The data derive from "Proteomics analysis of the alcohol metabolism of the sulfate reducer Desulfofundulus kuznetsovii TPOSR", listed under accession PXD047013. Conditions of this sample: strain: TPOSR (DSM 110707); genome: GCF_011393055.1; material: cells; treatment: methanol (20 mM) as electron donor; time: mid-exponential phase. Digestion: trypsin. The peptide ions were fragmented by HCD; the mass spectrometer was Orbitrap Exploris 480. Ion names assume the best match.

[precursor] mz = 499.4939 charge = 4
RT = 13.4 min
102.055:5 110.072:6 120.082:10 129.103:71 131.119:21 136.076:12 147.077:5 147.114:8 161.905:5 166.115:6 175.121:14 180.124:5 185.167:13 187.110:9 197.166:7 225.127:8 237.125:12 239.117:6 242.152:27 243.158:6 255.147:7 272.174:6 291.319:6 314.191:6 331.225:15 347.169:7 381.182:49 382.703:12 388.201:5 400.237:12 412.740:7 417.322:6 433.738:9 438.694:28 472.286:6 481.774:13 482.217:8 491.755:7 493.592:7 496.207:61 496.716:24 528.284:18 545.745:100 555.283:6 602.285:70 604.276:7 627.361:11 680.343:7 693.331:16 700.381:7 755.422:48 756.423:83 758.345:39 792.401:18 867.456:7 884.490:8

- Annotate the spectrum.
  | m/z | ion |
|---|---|
| 175.121 | y1+ +R |
| 331.225 | y2+ +R |
| 166.115 | y2++ |
| 381.182 | y6++ |
| 438.694 | y7++ +D |
| 496.207 | y8++ +D |
| 545.745 | y9++ +V |
| 602.285 | y10++ +I |
| 680.343 | y12++ +GV |
| 693.331 | b6+ |
| 347.169 | b6++ |
| 792.401 | b7+ +V |
| 314.191 | y2-NH3+ |
| 237.125 | a2+ |
| 102.055 | imm E |
| 136.076 | imm Y |

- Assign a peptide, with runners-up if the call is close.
  TYKQDGVIVDDGEEDRR
Match confidence: very high, 99%